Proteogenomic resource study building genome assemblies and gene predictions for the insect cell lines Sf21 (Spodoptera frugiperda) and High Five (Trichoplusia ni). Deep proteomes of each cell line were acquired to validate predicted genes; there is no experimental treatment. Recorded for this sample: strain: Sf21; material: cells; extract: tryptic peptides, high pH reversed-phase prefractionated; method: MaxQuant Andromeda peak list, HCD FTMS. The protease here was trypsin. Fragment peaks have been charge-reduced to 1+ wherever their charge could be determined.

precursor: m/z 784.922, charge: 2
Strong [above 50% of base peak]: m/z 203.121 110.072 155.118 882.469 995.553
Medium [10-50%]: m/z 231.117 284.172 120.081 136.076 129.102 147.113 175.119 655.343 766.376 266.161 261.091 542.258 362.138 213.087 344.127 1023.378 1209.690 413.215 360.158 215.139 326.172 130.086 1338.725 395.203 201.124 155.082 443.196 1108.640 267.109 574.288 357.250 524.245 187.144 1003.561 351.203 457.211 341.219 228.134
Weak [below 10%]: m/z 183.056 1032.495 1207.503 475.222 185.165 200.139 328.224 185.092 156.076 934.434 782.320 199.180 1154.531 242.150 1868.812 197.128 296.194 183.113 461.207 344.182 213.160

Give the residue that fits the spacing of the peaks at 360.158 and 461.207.
A difference of 101.049 is observed; it matches threonine (T), residue mass 101.048.

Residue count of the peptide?
13 residues in total.

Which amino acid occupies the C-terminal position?
Lysine, K.

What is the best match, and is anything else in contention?
1. VMETLLVQIEEHK (firm, 99%)

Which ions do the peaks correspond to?
110.072  immonium H
129.102  y1-H2O
130.086  y1-NH3
147.113  y1
185.165  internal LV-CO
187.144  internal TL-CO
197.128  internal TL-H2O
200.139  internal VQ-CO
203.121  a2
213.160  internal LV
215.139  internal TL
228.134  internal VQ
231.117  b2
242.150  internal QI
261.091  internal ME
266.161  y2-H2O
267.109  internal EH
284.172  y2
326.172  internal ETL-H2O
328.224  internal TLL
341.219  internal LVQ
344.127  internal MET-H2O
344.182  internal ETL
360.158  b3
362.138  internal MET
395.203  y3-H2O
413.215  y3
443.196  b4-H2O
461.207  b4
475.222  internal METL
524.245  y4-H2O
542.258  y4
574.288  b5
655.343  y5
766.376  y6-NH3
882.469  y7
995.553  y8
1108.640  y9
1209.690  y10
1338.725  y11

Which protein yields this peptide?
Uncharacterized protein LOC118277469 isoform X1 (LOC118277469, A0A9R0EX24, Spodoptera frugiperda), residues 8224 to 8236 (other genes whose proteins hold it: 1).

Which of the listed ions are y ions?
y1, y2, y3, y4, y5, y7, y8, y9, y10 and y11.

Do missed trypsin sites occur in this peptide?
Zero.

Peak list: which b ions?
b2, b3, b4 and b5.